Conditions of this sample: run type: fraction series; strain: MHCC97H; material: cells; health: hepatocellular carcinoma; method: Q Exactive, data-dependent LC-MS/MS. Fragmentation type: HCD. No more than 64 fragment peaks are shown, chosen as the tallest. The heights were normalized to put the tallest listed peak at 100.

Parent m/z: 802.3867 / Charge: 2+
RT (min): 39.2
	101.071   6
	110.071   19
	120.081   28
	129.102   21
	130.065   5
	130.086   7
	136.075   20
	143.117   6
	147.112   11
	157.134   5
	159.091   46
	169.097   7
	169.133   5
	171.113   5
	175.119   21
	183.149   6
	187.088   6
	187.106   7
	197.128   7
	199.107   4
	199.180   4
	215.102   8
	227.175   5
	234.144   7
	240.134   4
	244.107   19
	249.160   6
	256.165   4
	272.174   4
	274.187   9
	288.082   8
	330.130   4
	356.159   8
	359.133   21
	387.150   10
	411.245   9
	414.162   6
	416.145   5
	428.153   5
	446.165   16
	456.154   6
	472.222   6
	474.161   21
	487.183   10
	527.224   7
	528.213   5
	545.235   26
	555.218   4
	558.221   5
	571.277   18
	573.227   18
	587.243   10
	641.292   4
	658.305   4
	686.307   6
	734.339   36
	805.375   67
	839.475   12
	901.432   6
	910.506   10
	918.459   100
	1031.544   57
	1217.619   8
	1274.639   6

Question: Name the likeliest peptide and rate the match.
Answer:
* VDDGWILAYC(cam)HVR: 99%

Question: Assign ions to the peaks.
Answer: 110.071 is H immonium; 136.075 is Y immonium; 159.091 is W immonium; 175.119 is y1; 187.106 is a2; 199.180 is internal IL-CO; 215.102 is b2; 227.175 is internal IL; 244.107 is internal GW; 274.187 is y2; 288.082 is internal DDG; 330.130 is b3; 359.133 is internal DGW; 387.150 is b4; 411.245 is y3; 472.222 is internal DGWI; 474.161 is internal DDGW; 545.235 is a5; 555.218 is b5-H2O; 571.277 is y4; 573.227 is b5; 686.307 is b6; 734.339 is y5; 805.375 is y6; 901.432 is y7-NH3; 918.459 is y7; 1031.544 is y8; 1217.619 is y9; 1274.639 is y10